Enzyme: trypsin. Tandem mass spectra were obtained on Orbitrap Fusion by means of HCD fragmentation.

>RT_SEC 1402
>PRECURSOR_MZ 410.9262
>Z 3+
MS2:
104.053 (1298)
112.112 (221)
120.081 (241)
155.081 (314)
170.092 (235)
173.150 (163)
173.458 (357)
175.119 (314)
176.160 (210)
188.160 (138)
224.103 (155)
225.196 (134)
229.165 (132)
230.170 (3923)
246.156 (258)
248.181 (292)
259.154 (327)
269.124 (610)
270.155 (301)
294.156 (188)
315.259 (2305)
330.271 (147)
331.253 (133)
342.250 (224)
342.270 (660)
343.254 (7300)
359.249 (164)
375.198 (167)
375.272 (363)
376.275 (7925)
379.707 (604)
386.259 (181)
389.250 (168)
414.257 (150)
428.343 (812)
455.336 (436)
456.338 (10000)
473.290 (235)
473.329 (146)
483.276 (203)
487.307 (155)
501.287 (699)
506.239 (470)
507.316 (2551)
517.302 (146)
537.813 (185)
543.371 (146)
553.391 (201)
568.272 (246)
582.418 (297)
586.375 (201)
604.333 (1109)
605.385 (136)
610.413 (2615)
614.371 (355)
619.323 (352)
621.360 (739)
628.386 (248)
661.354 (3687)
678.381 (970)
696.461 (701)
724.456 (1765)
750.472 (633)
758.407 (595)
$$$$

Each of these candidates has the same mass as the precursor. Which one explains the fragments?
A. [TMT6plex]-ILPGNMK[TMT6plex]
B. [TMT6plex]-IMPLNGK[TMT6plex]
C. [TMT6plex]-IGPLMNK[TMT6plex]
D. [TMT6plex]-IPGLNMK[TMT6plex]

Answer: A
For the b and y ions, the match counts are 9 for A, 2 for B, 4 for C and 6 for D.

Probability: 0.99
Ions assigned: 376.275 (y1), 507.316 (y2), 621.360 (y3), 678.381 (y4), 343.254 (b1), 456.338 (b2), 553.391 (b3), 610.413 (b4), 724.456 (b5), 359.249 (y1-NH3), 604.333 (y3-NH3), 661.354 (y4-NH3), 758.407 (y5-NH3), 379.707 (y5-NH3++), 315.259 (a1), 428.343 (a2), 582.418 (a4), 696.461 (a5), 155.081 (PG internal), 269.124 (PGN internal), 104.053 (imm. M), 230.170 (whole tag)